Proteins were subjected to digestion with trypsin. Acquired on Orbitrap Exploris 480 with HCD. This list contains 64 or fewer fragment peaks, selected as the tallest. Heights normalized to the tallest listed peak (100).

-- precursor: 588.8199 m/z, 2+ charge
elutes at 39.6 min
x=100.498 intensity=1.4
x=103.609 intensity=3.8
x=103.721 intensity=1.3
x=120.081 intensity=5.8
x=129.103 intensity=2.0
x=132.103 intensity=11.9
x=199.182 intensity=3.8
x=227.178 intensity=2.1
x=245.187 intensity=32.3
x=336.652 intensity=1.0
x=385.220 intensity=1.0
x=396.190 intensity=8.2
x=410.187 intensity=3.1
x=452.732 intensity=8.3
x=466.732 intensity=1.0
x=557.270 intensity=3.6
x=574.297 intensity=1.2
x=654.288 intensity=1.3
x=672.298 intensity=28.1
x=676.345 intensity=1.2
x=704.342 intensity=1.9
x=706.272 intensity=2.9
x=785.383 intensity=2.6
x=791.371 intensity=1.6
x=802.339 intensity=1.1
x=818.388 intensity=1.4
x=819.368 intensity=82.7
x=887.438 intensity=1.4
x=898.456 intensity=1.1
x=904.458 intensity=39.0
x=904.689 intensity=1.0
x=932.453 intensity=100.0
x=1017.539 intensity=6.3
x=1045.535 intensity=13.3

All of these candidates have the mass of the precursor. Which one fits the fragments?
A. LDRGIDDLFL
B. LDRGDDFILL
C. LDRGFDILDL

The peptide is LDRGDDFILL (B).

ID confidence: very high, 99%
Fragment assignments: 120.081 Imm-F, 132.103 y1, 227.178 y2-H2O, 245.187 y2, 336.652 b6++, 385.220 b3, 410.187 b7++, 466.732 b8++, 557.270 b5, 654.288 b6-H2O, 672.298 b6, 791.371 a7, 802.339 b7-NH3, 819.368 b7, 904.458 a8, 932.453 b8, 1017.539 a9, 1045.535 b9